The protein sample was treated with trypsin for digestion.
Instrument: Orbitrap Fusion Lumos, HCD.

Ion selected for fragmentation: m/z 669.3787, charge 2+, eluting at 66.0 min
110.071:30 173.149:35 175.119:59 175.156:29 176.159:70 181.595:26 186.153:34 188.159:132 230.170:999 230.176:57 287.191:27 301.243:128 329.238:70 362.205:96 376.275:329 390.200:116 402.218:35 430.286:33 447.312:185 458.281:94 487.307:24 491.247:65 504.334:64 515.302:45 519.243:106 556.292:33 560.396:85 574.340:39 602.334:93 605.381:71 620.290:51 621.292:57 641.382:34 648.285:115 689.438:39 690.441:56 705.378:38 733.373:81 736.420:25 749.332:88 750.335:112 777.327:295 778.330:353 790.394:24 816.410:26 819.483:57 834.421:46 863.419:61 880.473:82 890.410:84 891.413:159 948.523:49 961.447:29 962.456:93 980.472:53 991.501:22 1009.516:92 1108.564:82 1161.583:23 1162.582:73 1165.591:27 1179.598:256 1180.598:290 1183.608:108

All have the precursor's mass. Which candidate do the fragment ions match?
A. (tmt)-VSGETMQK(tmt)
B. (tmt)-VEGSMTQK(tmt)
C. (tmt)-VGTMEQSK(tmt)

B. A count of matched b and y ions gives 7 for A, 12 for B and 4 for C.

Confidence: very high
Assignments: 230.170 = tag ion | 301.243 = a1 | 329.238 = b1 | 376.275 = y1 | 430.286 = a2 | 458.281 = b2 | 487.307 = a3 | 504.334 = y2 | 515.302 = b3 | 574.340 = a4 | 602.334 = b4 | 605.381 = y3 | 705.378 = a5 | 733.373 = b5 | 736.420 = y4 | 816.410 = b6-H2O | 834.421 = b6 | 880.473 = y6 | 991.501 = y7-H2O | 1009.516 = y7
Probably co-isolated: (tmt)-C(cam)EEEIAK(tmt), 2+, precursor 668.86. Ions: 447.312 = y2 | 519.243 = b2 | 560.396 = y3 | 648.285 = b3 | 689.438 = y4 | 777.327 = b4 | 890.410 = b5 | 961.447 = b6